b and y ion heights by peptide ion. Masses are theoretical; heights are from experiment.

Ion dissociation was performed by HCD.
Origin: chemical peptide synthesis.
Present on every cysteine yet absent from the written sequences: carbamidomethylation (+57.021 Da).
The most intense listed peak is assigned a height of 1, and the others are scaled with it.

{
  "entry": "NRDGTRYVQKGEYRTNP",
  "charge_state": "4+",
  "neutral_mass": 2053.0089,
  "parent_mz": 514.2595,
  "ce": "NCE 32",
  "peak_list": [[647.329, 1.00, "y16(3+)"], [646.989, 0.69, "b16(3+)"], [545.773, 0.41, "b9(2+)"], [116.071, 0.29, "y1"], [481.744, 0.25, "b8(2+)"], [836.390, 0.25, "y7"], [609.821, 0.24, "b10(2+)"], [650.326, 0.16, "y5"], [386.178, 0.14, "b3"], [468.904, 0.10, "b12(3+)"], [556.953, 0.10, "y14(3+)"], [779.368, 0.10, "y6"], [425.890, 0.08, "b11(3+)"], [638.331, 0.08, "b11(2+)"], [350.678, 0.06, "b6(2+)"], [482.746, 0.06, "y8(2+)"], [432.210, 0.04, "b7(2+)"], [487.262, 0.04, "y4"], [546.775, 0.04, "y9(2+)"], [575.292, 0.04, "b14(3+)"], [608.975, 0.04, "b15(3+)"], [702.853, 0.04, "b12(2+)"]]
}

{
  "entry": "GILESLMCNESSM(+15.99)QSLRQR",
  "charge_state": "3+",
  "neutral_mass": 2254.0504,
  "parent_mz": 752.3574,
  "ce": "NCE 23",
  "peak_list": [[921.916, 1.00, "y15(2+)"], [821.858, 0.76, "y13(2+)"], [986.438, 0.73, "y16(2+)"], [756.338, 0.48, "y12(2+)"], [878.400, 0.41, "y14(2+)"], [1042.980, 0.41, "y17(2+)"], [284.197, 0.31, "b3"], [171.113, 0.19, "b2"], [413.239, 0.18, "b4"], [676.323, 0.14, "y11(2+)"], [613.356, 0.10, "b6"], [500.271, 0.09, "b5"], [175.119, 0.06, "y1"], [554.780, 0.04, "y9(2+)"]]
}

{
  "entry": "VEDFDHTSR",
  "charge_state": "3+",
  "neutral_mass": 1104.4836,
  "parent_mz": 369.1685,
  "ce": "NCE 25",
  "peak_list": [[439.194, 1.00, "y7(2+)"], [503.715, 0.92, "y8(2+)"], [381.680, 0.34, "y6(2+)"], [363.199, 0.23, "y3"], [250.632, 0.20, "y4(2+)"], [500.258, 0.20, "y4"], [615.284, 0.17, "y5"], [229.118, 0.13, "b2"], [308.146, 0.13, "y5(2+)"], [262.151, 0.09, "y2"], [175.119, 0.04, "y1"], [762.353, 0.04, "y6"]]
}